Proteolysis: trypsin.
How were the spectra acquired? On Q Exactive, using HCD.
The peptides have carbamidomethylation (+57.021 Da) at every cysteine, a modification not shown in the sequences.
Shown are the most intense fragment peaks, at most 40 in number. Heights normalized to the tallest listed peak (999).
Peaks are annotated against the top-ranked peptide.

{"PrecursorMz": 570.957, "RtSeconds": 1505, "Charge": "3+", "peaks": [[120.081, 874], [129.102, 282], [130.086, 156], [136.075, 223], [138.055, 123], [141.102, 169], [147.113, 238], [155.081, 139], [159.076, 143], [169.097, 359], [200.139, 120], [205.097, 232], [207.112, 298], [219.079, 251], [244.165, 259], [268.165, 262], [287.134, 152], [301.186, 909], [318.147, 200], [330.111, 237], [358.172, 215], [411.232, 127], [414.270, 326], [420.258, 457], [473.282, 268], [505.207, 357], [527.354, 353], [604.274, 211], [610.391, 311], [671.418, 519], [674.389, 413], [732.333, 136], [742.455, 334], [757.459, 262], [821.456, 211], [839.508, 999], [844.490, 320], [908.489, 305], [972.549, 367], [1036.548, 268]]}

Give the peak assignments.
147.113 y(1) +K, 244.165 y(2) +P, 301.186 y(3) +G, 414.270 y(4) +L, 527.354 y(5) +L, 674.389 y(6) +M(+15.99), 821.456 y(7) +F, 411.232 y(7)²⁺, 908.489 y(8) +S, 1036.548 y(10) +GA, 159.076 b(2) +AS, 287.134 b(3) +Q, 358.172 b(4) +A, 505.207 b(5) +M(+15.99), 604.274 b(6) +V, 732.333 b(8) +AG, 129.102 y(1)-H2O, 130.086 y(1)-NH3, 610.391 y(6)-CH4SO, 757.459 y(7)-CH4SO, 844.490 y(8)-CH4SO, 972.549 y(10)-CH4SO, 155.081 int. GP, 219.079 int. AM(+15.99), 268.165 int. LGP, 318.147 int. AM(+15.99)V, 120.081 imm F

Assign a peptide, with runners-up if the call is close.
  ASQAM(+15.99)VAGASFM(+15.99)LLGPK (high, 99%)